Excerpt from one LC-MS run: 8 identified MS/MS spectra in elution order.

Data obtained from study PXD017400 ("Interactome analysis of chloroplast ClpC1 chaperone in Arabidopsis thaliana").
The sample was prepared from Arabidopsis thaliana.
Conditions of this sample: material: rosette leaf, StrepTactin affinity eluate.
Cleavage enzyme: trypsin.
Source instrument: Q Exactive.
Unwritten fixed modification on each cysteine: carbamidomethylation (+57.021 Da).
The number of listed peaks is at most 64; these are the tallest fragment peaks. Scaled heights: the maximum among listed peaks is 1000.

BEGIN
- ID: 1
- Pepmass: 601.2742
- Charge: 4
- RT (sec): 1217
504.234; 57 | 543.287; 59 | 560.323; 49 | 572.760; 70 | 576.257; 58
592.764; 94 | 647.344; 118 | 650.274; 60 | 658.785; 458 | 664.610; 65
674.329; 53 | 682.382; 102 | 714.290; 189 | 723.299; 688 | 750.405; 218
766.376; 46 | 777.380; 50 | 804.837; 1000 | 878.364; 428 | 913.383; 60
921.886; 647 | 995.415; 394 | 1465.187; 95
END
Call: NKGLFSFYEDGHQECCRVR (prob. 90%)
Modified residues: only the fixed ones
Molecular formula: C102H152N32O32S2
Calculated monoisotopic mass: 2401.0692 Da
Bond coverage: 8 of 18
Observed mass: 2401.068 Da
Order not shown by the fragments: N1-L4, D10-G11, Q13-R19
Identified fragments: y7++ = 504.234, y8++ = 572.760, y10++ = 658.785, y11++ = 723.299, y12++ = 804.837, y13++ = 878.364, y14++ = 921.886, y15++ = 995.415, b5 = 560.323, b6 = 647.344, y10-NH3++ = 650.274, y11-H2O++ = 714.290, y14-NH3++ = 913.383, b5-NH3 = 543.287, b7-NH3 = 777.380, b10-NH3++ = 592.764

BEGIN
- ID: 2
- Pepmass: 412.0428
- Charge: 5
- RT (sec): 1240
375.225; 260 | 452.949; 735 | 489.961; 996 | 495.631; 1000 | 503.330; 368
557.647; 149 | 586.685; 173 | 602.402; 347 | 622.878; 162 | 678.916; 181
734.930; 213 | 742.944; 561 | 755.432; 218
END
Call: ANLSSVQIDRELKVKISR (prob. 90%)
Modified residues: none
Molecular formula: C88H158N28O28
Calculated monoisotopic mass: 2055.1800 Da
Bond coverage: 5 of 17
Observed mass: 2055.178 Da
Order not shown by the fragments: A1-L3, S4-V6, I8-K13, K15-R18
Identified fragments: y4 = 503.330, y5 = 602.402, y11++ = 678.916, y11+++ = 452.949, y12++ = 742.944, y12+++ = 495.631, y15+++ = 586.685

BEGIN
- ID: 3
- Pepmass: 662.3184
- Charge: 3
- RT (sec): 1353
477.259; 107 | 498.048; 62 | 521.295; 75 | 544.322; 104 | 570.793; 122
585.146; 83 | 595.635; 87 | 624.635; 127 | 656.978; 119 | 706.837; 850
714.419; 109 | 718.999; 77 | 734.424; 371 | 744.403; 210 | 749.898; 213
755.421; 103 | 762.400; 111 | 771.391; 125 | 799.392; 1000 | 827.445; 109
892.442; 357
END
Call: NSWGKSWGESGYLRMAR (prob. 90%)
Modified residues: none
Molecular formula: C87H129N27O25S
Calculated monoisotopic mass: 1983.9374 Da
Bond coverage: 4 of 16
Observed mass: 1983.933 Da
Order not shown by the fragments: N1-S2, G4-K5, S6-E9, S10-R17
Identified fragments: y8++ = 477.259, y12++ = 706.837, y14++ = 799.392, y15++ = 892.442

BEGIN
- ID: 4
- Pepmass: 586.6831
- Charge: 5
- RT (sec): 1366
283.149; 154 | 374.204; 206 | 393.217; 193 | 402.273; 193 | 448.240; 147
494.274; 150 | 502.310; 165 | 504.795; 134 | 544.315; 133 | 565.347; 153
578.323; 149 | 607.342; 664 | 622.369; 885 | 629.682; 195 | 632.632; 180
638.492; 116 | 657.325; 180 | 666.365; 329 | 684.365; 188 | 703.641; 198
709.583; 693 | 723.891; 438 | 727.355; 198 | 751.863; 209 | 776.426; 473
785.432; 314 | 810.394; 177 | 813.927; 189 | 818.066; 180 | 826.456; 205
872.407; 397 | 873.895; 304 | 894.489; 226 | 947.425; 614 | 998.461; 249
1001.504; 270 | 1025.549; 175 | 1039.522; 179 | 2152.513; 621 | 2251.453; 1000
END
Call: PAFYGGKLTTFEDDEKESEYGYVRK (prob. 90%)
Modified residues: none
Molecular formula: C133H193N31O44
Calculated monoisotopic mass: 2928.3818 Da
Bond coverage: 7 of 24
Observed mass: 2928.379 Da
Order not shown by the fragments: P1-T10, E12-D13, D14-E17, S18-E19, Y22-K25
Identified fragments: y4 = 565.347, y5 = 622.369, y6 = 785.432, y6++ = 393.217, y8 = 1001.504, y12++ = 751.863, y14++ = 873.895, y15++ = 947.425

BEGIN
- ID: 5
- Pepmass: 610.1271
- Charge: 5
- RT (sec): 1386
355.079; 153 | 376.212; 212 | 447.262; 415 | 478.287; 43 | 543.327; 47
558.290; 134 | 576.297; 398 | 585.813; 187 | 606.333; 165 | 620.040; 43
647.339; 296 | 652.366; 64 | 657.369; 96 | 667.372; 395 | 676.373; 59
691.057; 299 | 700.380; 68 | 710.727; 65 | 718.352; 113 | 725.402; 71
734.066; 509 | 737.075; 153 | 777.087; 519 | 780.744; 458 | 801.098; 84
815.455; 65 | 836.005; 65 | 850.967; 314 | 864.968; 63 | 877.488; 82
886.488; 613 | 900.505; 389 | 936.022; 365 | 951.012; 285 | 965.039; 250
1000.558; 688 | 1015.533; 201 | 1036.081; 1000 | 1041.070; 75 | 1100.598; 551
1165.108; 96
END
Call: SIVPRPPPSLKKLQEEEAAEEAAEAAKSA (prob. 90%)
Modified residues: none
Molecular formula: C132H220N36O46
Calculated monoisotopic mass: 3045.5982 Da
Bond coverage: 11 of 28
Observed mass: 3045.599 Da
Order not shown by the fragments: S1-E15, A26-A29
Identified fragments: y4 = 376.212, y5 = 447.262, y6 = 576.297, y7 = 647.339, b15++ = 836.005, b16++ = 900.505, b17++ = 965.039, b18++ = 1000.558, b18+++ = 667.372, b19++ = 1036.081, b19+++ = 691.057, b20++ = 1100.598, b20+++ = 734.066, b21++ = 1165.108, b21+++ = 777.087, y6-H2O = 558.290

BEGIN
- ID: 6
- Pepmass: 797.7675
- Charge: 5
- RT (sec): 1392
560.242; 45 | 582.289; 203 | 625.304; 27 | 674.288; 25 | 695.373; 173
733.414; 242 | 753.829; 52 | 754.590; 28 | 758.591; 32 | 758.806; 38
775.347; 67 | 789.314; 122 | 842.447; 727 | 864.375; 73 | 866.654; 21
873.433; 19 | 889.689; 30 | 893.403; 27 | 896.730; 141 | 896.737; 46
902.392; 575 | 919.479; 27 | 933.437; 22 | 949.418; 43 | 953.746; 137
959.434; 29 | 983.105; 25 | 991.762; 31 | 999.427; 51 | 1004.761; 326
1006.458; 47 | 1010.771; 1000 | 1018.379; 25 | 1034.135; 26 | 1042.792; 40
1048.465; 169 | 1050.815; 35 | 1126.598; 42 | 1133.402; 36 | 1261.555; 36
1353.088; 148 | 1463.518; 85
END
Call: SGGRSDGGDGGDDNTDVHYRKMIEANPGNGIFLSNYAK (prob. 90%)
Modified residues: none
Molecular formula: C166H254N52O61S
Calculated monoisotopic mass: 3983.8093 Da
Bond coverage: 14 of 37
Observed mass: 3983.801 Da
Order not shown by the fragments: S1-D6, G10-D12, N14-D16, V17-A25, P27-G28, S34-K38
Identified fragments: y5 = 582.289, y6 = 695.373, y7 = 842.447, y10 = 1126.598, b6 = 560.242, b8 = 674.288, b9 = 789.314, b12 = 1018.379, b13 = 1133.402, b16 = 1463.518, b25+++ = 864.375, b26++ = 1353.088, b26+++ = 902.392, b28+++ = 953.746, b29+++ = 991.762, b30+++ = 1010.771, b31+++ = 1048.465

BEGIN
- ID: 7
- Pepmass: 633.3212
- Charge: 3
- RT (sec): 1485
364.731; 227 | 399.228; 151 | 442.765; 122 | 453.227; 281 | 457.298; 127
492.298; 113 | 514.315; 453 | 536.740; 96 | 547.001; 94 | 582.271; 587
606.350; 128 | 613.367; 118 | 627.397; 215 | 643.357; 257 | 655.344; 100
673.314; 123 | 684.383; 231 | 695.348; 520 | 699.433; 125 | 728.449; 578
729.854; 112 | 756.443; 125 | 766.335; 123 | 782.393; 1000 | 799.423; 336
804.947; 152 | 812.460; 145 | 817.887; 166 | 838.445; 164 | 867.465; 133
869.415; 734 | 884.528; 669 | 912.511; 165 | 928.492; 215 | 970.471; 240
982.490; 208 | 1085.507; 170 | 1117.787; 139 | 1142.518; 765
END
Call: LMKAQALGDTSSLEFMR (prob. 99%)
Modified residues: none
Molecular formula: C81H136N22O26S2
Calculated monoisotopic mass: 1896.9438 Da
Bond coverage: 9 of 16
Observed mass: 1896.942 Da
Order not shown by the fragments: L1-A6, F15-R17
Identified fragments: y3 = 453.227, y4 = 582.271, y5 = 695.348, y6 = 782.393, y7 = 869.415, y8 = 970.471, y9 = 1085.507, y10 = 1142.518, b6 = 643.357, b7 = 756.443, b9 = 928.492, a7 = 728.449

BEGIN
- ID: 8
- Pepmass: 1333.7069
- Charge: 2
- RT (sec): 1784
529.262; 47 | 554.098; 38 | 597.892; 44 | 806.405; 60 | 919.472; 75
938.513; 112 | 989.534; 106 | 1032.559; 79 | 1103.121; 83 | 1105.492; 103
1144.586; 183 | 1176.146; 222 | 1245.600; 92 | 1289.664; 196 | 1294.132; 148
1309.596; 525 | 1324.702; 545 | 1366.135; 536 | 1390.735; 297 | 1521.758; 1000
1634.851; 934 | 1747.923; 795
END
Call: TVDFKNTLLIMTSNVGSSVIEKGGR (prob. 90%)
Modified residues: none
Molecular formula: C115H196N32O38S
Calculated monoisotopic mass: 2665.4109 Da
Bond coverage: 8 of 24
Observed mass: 2665.399 Da
Order not shown by the fragments: T1-D3, F4-T7, S13-V15, G16-R25
Identified fragments: y10 = 989.534, y13 = 1289.664, y14 = 1390.735, y15 = 1521.758, y16 = 1634.851, y17 = 1747.923, y22++ = 1176.146, b7 = 806.405, b8 = 919.472, b9 = 1032.559, y5-NH3 = 529.262, prec-H2O++ = 1324.702